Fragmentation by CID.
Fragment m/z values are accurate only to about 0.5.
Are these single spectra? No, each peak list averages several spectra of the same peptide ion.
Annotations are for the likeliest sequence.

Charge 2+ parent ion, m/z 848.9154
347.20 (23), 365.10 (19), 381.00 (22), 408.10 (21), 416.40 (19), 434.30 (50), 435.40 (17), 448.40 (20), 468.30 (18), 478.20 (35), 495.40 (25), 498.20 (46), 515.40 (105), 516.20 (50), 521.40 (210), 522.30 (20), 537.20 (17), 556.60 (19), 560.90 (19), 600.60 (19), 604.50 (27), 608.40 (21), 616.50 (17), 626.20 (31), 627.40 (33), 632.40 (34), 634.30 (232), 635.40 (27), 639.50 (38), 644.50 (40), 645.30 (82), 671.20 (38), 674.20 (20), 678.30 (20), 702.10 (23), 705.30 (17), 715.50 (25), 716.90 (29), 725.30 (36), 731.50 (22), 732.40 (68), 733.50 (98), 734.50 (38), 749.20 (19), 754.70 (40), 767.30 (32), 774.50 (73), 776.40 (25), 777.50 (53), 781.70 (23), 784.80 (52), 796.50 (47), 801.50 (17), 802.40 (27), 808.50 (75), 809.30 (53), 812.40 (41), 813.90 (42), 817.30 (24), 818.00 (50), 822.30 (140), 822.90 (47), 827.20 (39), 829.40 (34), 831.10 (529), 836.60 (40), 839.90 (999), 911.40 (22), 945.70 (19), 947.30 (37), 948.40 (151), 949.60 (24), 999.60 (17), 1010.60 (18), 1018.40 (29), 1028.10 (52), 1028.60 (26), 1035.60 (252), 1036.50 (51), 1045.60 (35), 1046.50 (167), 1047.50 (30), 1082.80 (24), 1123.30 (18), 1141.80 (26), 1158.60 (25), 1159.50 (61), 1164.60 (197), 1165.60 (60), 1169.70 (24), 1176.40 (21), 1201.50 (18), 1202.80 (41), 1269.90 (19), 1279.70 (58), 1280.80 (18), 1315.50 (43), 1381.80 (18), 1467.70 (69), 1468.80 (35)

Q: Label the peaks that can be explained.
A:
| m/z | ion |
|---|---|
| 347.20 | y(3) |
| 434.30 | y(4) |
| 521.40 | y(5) |
| 733.50 | y(7) |
| 948.40 | y(9) |
| 1035.60 | y(10) |
| 1164.60 | y(11) |
| 1279.70 | y(12) |
| 1467.70 | y(14) |
| 715.50 | y(7)-H2O |
| 515.40 | b(5)-H2O |
| 645.30 | b(6)-NH3 |
| 732.40 | b(7)-NH3 |
| 947.30 | b(9)-NH3 |
| 1046.50 | b(10)-NH3 |
| 1158.60 | b(11)-H2O |
| 1159.50 | b(11)-NH3 |
| 634.30 | y(6) or a(6) |
| 839.90 | p-H2O++ |
| 435.40 | y(4) isotope |
| 522.30 | y(5) isotope |
| 949.60 | y(9) isotope |
| 1036.50 | y(10) isotope |
| 1047.50 | b(10)-NH3 isotope |
| 1165.60 | y(11) isotope |
| 1280.80 | y(12) isotope |
| 1468.80 | y(14) isotope |

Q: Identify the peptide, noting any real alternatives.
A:
1. QTSTDESSQVLSSSIK (secure)

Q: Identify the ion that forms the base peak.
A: m/z 839.90: p-H2O++, the whole peptide after loss of water.

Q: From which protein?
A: Vacuolar protein sorting-associated protein 53 (vps53, P87129), residues 393 to 408.

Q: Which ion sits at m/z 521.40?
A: m/z: 521.40 | Ion: y(5) | Description: the last 5 residues (SSSIK), charge 1+